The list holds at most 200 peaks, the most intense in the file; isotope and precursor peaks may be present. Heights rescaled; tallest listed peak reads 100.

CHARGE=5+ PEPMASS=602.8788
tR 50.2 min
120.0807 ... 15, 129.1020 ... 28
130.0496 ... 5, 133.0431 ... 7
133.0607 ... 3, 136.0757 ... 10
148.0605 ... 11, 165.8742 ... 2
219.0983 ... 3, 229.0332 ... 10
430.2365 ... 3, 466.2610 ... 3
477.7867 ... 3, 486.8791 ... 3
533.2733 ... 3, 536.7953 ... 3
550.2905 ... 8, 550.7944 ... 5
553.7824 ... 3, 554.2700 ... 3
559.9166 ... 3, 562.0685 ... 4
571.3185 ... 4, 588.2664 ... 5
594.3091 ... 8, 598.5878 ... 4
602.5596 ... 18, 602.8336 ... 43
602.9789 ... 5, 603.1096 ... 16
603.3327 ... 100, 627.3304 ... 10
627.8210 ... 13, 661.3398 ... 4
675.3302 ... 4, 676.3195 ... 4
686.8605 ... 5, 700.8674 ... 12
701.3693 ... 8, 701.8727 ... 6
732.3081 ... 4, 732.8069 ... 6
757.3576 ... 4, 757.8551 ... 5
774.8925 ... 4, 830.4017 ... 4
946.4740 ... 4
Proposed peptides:
1) KGSC(cam)FHRIIPGFM(ox)C(cam)QGGDFTRHNGTGG, 0.60
Precursor neutral mass: 3009.358 Da
Peak annotations: 133.06 y(2); 588.27 y(12)++; 732.31 y(14)++; 550.29 b(9)++; 627.33 b(11)++; 700.87 b(12)++; 120.08 imm(F); 133.04 imm(C(cam)); 550.79 b(9)++ iso1; 701.37 b(12)++ iso1; 701.87 b(12)++ iso2; 732.81 y(14)++ iso1

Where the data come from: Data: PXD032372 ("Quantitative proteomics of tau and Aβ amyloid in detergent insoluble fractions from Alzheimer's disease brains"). Species sampled: Homo sapiens. Sample conditions: material: frontal cortex; clinical group: Alzheimer's disease. Protein digestion was performed with Lys-N. Fragmentation: HCD; instrument: Orbitrap Eclipse.